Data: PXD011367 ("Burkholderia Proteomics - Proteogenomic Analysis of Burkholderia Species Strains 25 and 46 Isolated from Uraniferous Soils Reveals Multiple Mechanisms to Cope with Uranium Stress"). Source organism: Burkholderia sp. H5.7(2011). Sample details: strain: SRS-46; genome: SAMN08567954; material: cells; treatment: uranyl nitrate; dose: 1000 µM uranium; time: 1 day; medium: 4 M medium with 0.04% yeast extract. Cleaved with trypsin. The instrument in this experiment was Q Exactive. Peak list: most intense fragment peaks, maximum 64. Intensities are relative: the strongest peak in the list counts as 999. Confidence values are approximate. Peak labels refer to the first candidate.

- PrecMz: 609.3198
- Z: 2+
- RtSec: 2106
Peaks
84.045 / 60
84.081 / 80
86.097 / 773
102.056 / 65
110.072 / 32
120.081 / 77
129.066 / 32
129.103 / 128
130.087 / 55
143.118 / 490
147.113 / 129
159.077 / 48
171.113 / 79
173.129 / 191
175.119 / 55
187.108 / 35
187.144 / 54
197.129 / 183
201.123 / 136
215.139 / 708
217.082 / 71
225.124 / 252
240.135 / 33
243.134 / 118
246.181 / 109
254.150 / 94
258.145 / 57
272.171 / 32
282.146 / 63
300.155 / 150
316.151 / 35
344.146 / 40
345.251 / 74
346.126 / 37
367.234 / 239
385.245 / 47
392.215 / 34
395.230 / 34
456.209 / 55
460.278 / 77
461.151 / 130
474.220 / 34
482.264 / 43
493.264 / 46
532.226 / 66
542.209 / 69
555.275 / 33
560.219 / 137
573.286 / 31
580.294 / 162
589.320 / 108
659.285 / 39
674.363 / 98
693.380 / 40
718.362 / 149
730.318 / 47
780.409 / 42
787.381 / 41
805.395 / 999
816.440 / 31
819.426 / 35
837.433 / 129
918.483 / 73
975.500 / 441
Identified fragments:
m/z 147.113: y1
m/z 246.181: y2
m/z 345.251: y3
m/z 589.320: y5
m/z 718.362: y6
m/z 805.395: y7
m/z 918.483: y8
m/z 975.500: y9
m/z 243.134: b2
m/z 300.155: b3
m/z 129.103: y1-18
m/z 130.087: y1-17
m/z 787.381: y7-18
m/z 225.124: b2-18
m/z 282.146: b3-18
m/z 395.230: b4-18
m/z 482.264: b5-18
m/z 102.056: a1
m/z 215.139: a2
m/z 143.118: internal LG-28
m/z 171.113: internal LG
m/z 173.129: internal IS-28
m/z 201.123: internal IS
m/z 217.082: internal SE
m/z 240.135: internal GIS-18
m/z 258.145: internal GIS
m/z 344.146: internal DEV
m/z 461.151: internal SEDE
m/z 84.045: E-18 immonium
m/z 84.081: K-17 immonium
m/z 86.097: L/I immonium
Match: ELGISEDEVVK (0.99)
Modifications: none
Calculated mass: 1216.6187 Da
Precursor mass error: +5.2 ppm
Neutral mass: 1216.625 Da
Order not fixed by the main ion series: E1-L2, D7-E8